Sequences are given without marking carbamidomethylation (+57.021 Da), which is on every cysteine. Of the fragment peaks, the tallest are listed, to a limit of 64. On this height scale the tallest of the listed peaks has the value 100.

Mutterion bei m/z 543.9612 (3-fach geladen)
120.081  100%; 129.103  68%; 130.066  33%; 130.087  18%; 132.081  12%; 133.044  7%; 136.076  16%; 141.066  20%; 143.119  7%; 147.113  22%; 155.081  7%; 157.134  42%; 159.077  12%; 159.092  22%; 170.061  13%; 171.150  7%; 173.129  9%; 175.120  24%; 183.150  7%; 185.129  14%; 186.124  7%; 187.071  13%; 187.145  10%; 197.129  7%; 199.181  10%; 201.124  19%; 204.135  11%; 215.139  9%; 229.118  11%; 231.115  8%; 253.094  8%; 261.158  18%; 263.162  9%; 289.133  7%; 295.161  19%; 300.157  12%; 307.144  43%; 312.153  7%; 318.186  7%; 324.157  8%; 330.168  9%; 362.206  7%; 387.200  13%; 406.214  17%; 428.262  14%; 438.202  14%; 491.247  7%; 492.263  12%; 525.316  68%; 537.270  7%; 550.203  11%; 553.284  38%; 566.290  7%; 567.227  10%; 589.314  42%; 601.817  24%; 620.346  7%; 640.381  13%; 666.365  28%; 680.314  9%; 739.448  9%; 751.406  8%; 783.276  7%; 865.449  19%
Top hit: ADIKPPENVLFVCK
P(correct): 99%
Modified residues: only the fixed ones
Molecular formula: C74H120N18O21S
Theoretical neutral mass: 1628.8596 Da
Precursor error: +1.3 ppm
Explained intensity: 42%
Bonds covered: 10 of 13
Protein: Peptidyl-prolyl cis-trans isomerase-like 4 (PPIL4, Q8WUA2)
Residues: 233-246
Measured neutral mass: 1628.862 Da
Peptide ends: one end was not made by the enzyme
Order not shown by the fragments: A1-D2, P5-E7
Fragment assignments: y1 at 147.113 | y2 at 307.144 | y3 at 406.214 | y4 at 553.284 | y5 at 666.365 | y10²⁺ at 601.817 | b2 at 187.071 | b3 at 300.157 | b7 at 751.406 | b8 at 865.449 | y1-H2O at 129.103 | y1-NH3 at 130.087 | y2-H2O at 289.133 | a2 at 159.077 | internal-PPE at 324.157 | internal-PPEN at 438.202 | internal-PPENV at 537.270 | imm F at 120.081 | imm C(cam) at 133.044

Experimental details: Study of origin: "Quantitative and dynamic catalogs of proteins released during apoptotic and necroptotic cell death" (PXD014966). The sample was sourced from Homo sapiens. Digestion: trypsin. The technique used to fragment the peptides was HCD.